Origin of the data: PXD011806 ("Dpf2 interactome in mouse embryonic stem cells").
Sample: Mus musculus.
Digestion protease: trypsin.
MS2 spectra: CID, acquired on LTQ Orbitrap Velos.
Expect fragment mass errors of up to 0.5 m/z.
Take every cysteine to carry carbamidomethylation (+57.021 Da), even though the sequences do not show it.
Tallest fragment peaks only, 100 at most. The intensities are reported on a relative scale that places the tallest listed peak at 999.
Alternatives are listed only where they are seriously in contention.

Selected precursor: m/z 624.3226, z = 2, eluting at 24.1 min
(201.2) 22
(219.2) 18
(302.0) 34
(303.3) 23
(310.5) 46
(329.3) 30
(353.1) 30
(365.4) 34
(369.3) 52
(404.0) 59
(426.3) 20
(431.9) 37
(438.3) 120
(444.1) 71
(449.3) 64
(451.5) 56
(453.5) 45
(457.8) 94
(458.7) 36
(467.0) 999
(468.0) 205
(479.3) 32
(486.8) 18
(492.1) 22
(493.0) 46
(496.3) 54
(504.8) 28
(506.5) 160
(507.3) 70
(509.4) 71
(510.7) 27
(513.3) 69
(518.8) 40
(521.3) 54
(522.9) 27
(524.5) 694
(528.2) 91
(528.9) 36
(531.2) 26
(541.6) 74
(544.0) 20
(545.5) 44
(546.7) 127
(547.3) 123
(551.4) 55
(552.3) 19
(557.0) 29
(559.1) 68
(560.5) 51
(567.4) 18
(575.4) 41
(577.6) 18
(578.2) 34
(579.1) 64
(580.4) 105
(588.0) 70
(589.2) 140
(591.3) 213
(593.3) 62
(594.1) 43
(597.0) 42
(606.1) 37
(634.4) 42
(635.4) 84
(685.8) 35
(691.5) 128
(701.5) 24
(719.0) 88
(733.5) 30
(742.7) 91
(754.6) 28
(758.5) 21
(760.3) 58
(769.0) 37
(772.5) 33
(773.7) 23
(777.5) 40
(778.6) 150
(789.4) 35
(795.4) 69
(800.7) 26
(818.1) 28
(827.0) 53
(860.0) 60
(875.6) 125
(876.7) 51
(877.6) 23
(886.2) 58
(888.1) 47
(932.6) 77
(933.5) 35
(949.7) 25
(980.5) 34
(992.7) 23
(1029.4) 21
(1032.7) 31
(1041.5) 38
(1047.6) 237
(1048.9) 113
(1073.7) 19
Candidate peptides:
1. TVDGPSGKLW(diox)R 80%
Assignments: 201.2: b2 | 438.3: y7++ | 467.0: y8++ | 506.5: y3 | 524.5: y9++ | 634.4: y4 | 691.5: y5 | 742.7: b8 | 778.6: y6 | 875.6: y7 | 876.7: y7 M+1 | 932.6: y8 | 933.5: y8 M+1 | 1047.6: y9 | 1073.7: b10